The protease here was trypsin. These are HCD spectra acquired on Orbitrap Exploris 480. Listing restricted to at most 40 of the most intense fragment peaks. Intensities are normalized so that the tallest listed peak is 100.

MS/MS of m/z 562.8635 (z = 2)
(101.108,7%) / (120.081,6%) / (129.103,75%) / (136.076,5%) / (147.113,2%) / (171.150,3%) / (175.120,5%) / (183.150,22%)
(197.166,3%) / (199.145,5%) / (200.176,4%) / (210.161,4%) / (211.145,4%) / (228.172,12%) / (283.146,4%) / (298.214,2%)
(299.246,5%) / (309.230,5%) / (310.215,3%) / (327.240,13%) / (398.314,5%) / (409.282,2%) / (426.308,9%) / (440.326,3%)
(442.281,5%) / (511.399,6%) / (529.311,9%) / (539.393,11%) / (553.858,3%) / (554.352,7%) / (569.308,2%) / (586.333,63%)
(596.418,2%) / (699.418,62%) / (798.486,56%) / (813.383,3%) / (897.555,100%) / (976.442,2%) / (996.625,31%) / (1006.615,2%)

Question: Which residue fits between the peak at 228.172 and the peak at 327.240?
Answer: A gap of 99.068 fits valine (V), residue mass 99.068.

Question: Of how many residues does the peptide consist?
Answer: A total of 11 residues.

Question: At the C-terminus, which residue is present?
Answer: Arginine [R].

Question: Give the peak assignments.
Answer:
| m/z | ion |
|---|---|
| 101.108 | a1 |
| 171.150 | int(VV-CO) |
| 175.120 | y1 |
| 199.145 | int(VV) |
| 200.176 | a2 |
| 210.161 | b2-H2O |
| 211.145 | b2-NH3 |
| 228.172 | b2 |
| 298.214 | int(VVV) |
| 299.246 | a3 |
| 309.230 | b3-H2O |
| 310.215 | b3-NH3 |
| 327.240 | b3 |
| 398.314 | a4 |
| 409.282 | b4-NH3 |
| 426.308 | b4 |
| 442.281 | y4 |
| 511.399 | a5 |
| 529.311 | y5 |
| 539.393 | b5 |
| 553.858 | precursor-H2O++ |
| 554.352 | precursor-NH3++ |
| 569.308 | y6-NH3 |
| 586.333 | y6 |
| 596.418 | b6 |
| 699.418 | y7 |
| 798.486 | y8 |
| 897.555 | y9 |
| 996.625 | y10 |

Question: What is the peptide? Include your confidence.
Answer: KVVVLGSGPIR
Estimated confidence: very strong

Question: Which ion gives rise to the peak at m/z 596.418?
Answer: m/z 596.418: b6, the first 6 residues (KVVVLG), charge 1+.

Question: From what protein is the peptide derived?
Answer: Carbamoyl phosphate synthase large chain (carB, A0A6N7IS69, Desulfofundulus thermobenzoicus), residues 556 to 566; number of other genes with the same peptide: 1.